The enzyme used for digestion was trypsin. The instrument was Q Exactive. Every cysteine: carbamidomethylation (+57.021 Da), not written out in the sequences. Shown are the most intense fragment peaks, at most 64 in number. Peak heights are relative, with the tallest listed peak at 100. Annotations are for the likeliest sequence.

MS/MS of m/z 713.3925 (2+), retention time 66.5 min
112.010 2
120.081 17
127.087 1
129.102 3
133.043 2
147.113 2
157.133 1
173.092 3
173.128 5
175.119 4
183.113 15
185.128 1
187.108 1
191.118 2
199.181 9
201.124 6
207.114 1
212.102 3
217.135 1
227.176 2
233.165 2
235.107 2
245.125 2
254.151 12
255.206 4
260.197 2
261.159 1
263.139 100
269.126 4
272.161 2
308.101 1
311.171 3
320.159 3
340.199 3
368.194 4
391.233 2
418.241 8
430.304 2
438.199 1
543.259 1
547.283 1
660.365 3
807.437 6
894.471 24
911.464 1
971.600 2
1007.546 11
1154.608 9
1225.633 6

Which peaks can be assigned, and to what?
175.119 (y1) | 418.241 (y4) | 547.283 (y5) | 660.365 (y6) | 807.437 (y7) | 894.471 (y8) | 1007.546 (y9) | 1154.608 (y10) | 201.124 (b2) | 272.161 (b3) | 245.125 (y2-17) | 183.113 (b2-18) | 254.151 (b3-18) | 173.128 (a2) | 173.092 (int(TA)) | 187.108 (int(VS)) | 207.114 (int(SF-28)) | 233.165 (int(FI-28)) | 235.107 (int(SF)) | 261.159 (int(FI)) | 320.159 (int(TAF)) | 120.081 (imm F)

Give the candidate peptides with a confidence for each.
VTAFISFIEGVSR
Estimated probability: 99%

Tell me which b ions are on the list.
b2 and b3.

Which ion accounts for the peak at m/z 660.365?
The peak at m/z 660.365 is y6: the last 6 residues (IEGVSR), charge 1+.

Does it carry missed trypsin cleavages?
None present.